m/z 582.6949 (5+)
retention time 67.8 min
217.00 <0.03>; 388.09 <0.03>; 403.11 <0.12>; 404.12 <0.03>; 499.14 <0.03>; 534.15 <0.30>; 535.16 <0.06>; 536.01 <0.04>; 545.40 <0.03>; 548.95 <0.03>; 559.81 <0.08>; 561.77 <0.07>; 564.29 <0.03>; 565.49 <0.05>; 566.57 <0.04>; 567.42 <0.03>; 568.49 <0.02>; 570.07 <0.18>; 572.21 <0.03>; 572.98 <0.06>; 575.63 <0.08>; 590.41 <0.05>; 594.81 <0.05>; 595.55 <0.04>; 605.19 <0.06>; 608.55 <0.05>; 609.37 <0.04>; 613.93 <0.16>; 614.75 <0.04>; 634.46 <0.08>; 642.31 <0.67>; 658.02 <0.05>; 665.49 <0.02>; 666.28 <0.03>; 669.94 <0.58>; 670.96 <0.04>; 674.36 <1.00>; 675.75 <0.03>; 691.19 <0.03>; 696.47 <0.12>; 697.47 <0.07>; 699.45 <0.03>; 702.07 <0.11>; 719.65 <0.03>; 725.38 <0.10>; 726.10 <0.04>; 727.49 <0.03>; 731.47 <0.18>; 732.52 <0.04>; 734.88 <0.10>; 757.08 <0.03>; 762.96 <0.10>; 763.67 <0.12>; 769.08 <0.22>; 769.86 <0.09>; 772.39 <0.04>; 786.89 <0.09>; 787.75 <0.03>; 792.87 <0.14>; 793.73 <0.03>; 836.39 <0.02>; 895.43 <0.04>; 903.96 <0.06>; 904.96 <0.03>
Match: DTQLHLDDALRGQDDLKEQLAMVER
Match probability: 50%
Other candidates: DTQLHLDDAIRGQDDLKEQLAMVER (50%)
Measured neutral mass: 2908.438 Da
Matched peaks, taking the likeliest candidate:
  217.00 b2
  403.11 y3
  404.12 y3 13C
  534.15 y4
  535.16 y4 13C
  605.19 y5
  634.46 y16(3+)
  696.47 y18(3+)
  731.47 b19(3+)
  734.88 y19(3+)
  769.08 b20(3+)
  792.87 b21(3+)
  903.96 b16(2+)

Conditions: Proteins were digested with trypsin. Fragmentation was carried out by CID. The fragment scans are low resolution (about ±0.5 m/z).